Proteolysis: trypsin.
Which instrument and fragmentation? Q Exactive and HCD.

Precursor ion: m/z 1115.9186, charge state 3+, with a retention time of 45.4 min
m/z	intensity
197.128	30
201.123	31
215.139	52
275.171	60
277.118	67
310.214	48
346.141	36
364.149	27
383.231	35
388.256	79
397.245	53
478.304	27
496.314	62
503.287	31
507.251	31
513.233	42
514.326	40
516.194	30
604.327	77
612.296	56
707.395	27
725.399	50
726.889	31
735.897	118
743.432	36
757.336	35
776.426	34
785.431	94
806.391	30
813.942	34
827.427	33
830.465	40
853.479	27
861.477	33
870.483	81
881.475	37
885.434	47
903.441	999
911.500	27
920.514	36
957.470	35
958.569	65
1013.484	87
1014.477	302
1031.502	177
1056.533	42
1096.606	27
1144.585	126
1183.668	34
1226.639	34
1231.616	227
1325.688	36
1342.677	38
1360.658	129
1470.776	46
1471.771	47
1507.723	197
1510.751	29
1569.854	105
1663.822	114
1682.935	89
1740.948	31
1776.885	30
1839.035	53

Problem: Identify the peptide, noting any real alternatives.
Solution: ITLSVTQSKPQTGEVIGVFESIQPSDTDLGAK, near certain

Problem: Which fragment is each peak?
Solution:
b2-18	197.128
y2-17	201.123
b2	215.139
y3	275.171
internal FE	277.118
b3-18	310.214
internal FES-18	346.141
internal FES	364.149
y4	388.256
b4-18	397.245
b5-18	496.314
y5	503.287
y10-18^2	507.251
internal PQTGE	513.233
b5	514.326
internal PSDTD	516.194
y6	604.327
internal PQTGEV	612.296
b14-18^2	726.889
b14^2	735.897
b7	743.432
b15-18^2	776.426
b15^2	785.431
y8	806.391
b8	830.465
b17-18^2	861.477
b17^2	870.483
y9-18	885.434
y9	903.441
b18-17^2	911.500
b9	958.569
y10-18	1013.484
y10-17	1014.477
y10	1031.502
y11	1144.585
b11	1183.668
y12	1231.616
y13	1360.658
b14	1470.776
b14 iso1	1471.771
y14	1507.723
b15	1569.854
y16	1663.822
b16	1682.935
y17	1776.885
b18	1839.035

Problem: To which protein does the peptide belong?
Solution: Oxygen-evolving enhancer protein 1, chloroplastic (psbO2, I0B7J2), residues 285 to 316; it is shared, with other genes numbering 1.

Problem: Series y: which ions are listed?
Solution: y3, y4, y5, y6, y8, y9, y10, y11, y12, y13, y14, y16 and y17.

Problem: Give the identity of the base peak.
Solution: The signal at m/z 903.441 corresponds to y9, namely the last 9 residues (PSDTDLGAK), charge 1+.